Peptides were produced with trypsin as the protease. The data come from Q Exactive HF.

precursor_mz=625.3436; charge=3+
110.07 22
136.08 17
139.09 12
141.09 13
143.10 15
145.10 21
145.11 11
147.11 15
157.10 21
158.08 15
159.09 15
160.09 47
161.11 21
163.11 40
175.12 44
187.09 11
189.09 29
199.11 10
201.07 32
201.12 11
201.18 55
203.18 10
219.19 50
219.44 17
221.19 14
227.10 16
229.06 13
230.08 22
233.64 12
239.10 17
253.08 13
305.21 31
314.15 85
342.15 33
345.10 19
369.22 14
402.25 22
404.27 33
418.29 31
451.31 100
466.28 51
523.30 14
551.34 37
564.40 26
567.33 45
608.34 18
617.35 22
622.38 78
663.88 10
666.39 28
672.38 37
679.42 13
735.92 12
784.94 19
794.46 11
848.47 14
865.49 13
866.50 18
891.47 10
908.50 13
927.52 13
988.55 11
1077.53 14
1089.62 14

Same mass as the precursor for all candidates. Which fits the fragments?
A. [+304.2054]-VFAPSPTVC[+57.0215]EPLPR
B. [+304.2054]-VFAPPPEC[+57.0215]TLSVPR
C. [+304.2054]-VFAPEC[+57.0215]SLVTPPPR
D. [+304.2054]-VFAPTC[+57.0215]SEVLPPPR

(C)
The b and y ion matches total 4 for A, 4 for B, 11 for C and 7 for D.

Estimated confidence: very strong, 99%
Explained peaks: 175.12 (y1); 233.64 (y4²⁺); 305.21 (intact tag); 369.22 (y3); 404.27 (b1); 466.28 (y4); 551.34 (b2); 567.33 (y5); 622.38 (b3); 666.39 (y6); 848.47 (b5); 866.50 (y8); 1077.53 (b7-H2O)